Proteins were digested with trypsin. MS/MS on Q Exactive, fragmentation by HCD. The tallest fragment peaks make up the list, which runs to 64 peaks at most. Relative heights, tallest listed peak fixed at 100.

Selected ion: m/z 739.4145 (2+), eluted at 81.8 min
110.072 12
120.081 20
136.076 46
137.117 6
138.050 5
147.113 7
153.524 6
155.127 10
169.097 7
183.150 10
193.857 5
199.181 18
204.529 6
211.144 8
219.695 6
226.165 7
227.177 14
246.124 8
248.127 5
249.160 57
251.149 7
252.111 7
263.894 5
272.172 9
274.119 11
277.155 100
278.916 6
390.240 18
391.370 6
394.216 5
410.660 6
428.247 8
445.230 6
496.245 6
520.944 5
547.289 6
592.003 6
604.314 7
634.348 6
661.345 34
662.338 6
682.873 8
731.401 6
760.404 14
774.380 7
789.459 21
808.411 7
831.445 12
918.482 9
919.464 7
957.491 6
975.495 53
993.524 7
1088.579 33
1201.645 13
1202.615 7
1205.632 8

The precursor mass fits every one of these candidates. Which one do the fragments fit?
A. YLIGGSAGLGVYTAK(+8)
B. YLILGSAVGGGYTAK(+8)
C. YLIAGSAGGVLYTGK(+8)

Choice B, YLILGSAVGGGYTAK(+8). Ion matches (b and y): 7 for A, 13 for B and 5 for C.

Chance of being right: 99%
Fragment assignments: 136.08 imm(Y) | 137.12 y1-H2O | 155.13 y1 | 199.18 internal LI-CO | 226.17 y2 | 227.18 internal LI | 249.16 a2 | 277.16 b2 | 390.24 b3 | 547.29 y5 | 604.31 y6 | 661.35 y7 | 760.40 y8 | 831.45 y9 | 918.48 y10 | 957.49 y11-H2O | 975.50 y11 | 1088.58 y12 | 1201.65 y13